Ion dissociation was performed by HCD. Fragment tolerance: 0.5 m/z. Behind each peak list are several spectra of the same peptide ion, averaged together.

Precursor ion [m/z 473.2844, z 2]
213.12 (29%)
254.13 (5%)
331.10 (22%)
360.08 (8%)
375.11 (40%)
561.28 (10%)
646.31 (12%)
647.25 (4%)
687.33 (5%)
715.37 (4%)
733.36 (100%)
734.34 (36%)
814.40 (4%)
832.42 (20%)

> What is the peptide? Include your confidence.
- IVSSAIIDK, 99%

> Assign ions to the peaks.
y3	375.11
y6	646.31
y7	733.36
y8	832.42
b2	213.12
y7-H2O	715.37
y8-H2O	814.40
y6 isotope	647.25
y7 isotope	734.34